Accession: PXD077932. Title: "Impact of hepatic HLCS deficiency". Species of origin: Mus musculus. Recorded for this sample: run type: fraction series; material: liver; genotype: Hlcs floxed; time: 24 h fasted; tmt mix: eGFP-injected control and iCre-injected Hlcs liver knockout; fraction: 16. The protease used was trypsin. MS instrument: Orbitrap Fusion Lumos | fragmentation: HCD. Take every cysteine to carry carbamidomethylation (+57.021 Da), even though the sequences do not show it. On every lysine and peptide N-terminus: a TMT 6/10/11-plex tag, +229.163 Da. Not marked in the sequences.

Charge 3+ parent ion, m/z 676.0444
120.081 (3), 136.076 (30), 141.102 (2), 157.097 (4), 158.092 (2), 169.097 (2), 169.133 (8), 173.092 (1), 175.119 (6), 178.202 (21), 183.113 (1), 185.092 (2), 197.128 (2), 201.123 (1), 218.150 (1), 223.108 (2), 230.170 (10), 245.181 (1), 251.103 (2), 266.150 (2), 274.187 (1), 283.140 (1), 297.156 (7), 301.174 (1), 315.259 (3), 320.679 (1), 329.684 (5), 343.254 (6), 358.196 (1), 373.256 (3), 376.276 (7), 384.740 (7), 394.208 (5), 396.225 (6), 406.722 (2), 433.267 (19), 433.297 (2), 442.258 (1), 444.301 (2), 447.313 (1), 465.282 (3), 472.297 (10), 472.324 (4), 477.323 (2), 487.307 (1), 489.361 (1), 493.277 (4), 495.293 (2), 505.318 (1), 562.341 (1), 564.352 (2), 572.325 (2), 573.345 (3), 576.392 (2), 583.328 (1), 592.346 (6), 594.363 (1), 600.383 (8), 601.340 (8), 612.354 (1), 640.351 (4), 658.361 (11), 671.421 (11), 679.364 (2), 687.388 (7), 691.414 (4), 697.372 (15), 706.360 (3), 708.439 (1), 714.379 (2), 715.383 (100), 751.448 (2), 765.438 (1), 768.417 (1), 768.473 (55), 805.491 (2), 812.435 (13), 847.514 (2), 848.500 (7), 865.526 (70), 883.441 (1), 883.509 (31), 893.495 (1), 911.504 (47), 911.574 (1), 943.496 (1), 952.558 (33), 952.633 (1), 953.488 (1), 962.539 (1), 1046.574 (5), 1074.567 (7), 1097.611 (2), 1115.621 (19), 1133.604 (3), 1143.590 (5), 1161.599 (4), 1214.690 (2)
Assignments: y(1) (175.119), y(2) (274.187), y(3) (373.256), y(4) (472.324), y(5) (600.383), y(6) (671.421), y(7) (768.473), y(7)++ (384.740), y(8) (865.526), y(8)++ (433.267), y(9) (952.558), y(10) (1115.621), y(11) (1214.690), b(1) (343.254), b(2) (472.297), b(3) (601.340), b(4) (658.361), b(5) (715.383), b(6) (812.435), b(7) (911.504), b(8) (1074.567), b(9) (1161.599), y(1)-NH3 (158.092), y(7)-NH3 (751.448), y(8)-NH3 (848.500), y(10)-H2O (1097.611), b(3)-H2O (583.328), b(4)-H2O (640.351), b(5)-H2O (697.372), b(7)-H2O (893.495), b(9)-H2O (1143.590), a(1) (315.259), a(2) (444.301), a(3) (573.345), a(5) (687.388), a(7) (883.509), a(8) (1046.574), a(9) (1133.604), int PA-CO (141.102), int SP-CO (157.097), int PA (169.097), int PV-CO (169.133), int SP (185.092), int PV (197.128), int YS-CO (223.108), int YS (251.103), int PPA (266.150), int PAQ (297.156), int PPAQ (394.208), int PAQV (396.225), int PPAQV (493.277), int PAQVV (495.293), int PPAQVV (592.346), int PAQVVV (594.363), imm(Y) (136.076), cleaved tag (230.170)
Top candidate: LEEGGPVYSPPAQVVVR
Confidence: 99%
Runners-up: nothing close
Modified residues: only the fixed ones
Molecular formula: C89[13C]4H149N22[15N]O27
Theoretical neutral mass: 2025.1098 Da
Precursor mass error: +0.8 ppm
Bonds covered: 16 of 16
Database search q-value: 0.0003
From protein: Mitochondrial proton/calcium exchanger protein (Letm1, Q9Z2I0)
Taxon: Mus musculus
Measured neutral mass: 2025.111 Da
Order not shown by the fragments: none